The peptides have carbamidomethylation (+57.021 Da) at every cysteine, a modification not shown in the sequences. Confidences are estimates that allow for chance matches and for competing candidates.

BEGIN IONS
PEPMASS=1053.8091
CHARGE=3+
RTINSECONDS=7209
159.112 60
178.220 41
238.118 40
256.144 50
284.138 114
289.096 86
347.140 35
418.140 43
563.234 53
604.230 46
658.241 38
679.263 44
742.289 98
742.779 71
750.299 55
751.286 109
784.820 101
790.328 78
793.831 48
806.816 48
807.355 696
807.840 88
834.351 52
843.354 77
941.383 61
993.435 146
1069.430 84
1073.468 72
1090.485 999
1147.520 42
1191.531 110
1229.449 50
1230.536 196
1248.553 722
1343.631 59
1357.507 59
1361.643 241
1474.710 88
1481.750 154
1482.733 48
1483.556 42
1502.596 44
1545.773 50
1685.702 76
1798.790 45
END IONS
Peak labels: 159.112 a2; 256.144 internal PW-28; 284.138 internal PW; 289.096 internal CQ; 347.140 b3; 418.140 internal CQE; 563.234 y4; 604.230 b5; 658.241 b6-17; 679.263 b11(2+); 742.289 b13-18(2+); 742.779 b13-17(2+); 751.286 b13(2+); 790.328 y6-17; 807.355 y6; 807.840 b14(2+); 834.351 b15-18(2+); 843.354 b15(2+); 941.383 b8; 993.435 y7; 1069.430 b9; 1073.468 y8-17; 1090.485 y8; 1191.531 y9; 1229.449 b10; 1230.536 y10-18; 1248.553 y10; 1343.631 y11-18; 1357.507 b11; 1361.643 y11; 1474.710 y12; 1483.556 b13-18; 1545.773 y13; 1685.702 b15; 1798.790 b16
Rank 1: SVCQEAEHQCQSGLALLGTPWPFNCNR
Reliability: 99%
Could also be: none
Mods: only the fixed ones | Formula: C133H203N41O43S3 | Calculated monoisotopic mass: 3158.4121 Da | Error: -2.1 ppm | Backbone bonds with an ion: 16 of 26 | Species: Homo sapiens | Observed mass: 3158.405 Da

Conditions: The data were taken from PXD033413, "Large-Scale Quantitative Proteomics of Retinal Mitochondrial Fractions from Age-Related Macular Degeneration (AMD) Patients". The sample derives from Homo sapiens. Sample details: material: retinal pigment epithelium, organelle-enriched fraction; clinical group: early AMD (Minnesota Grading System stage 2). Cleavage enzyme: trypsin. Instrument | Orbitrap Fusion Lumos.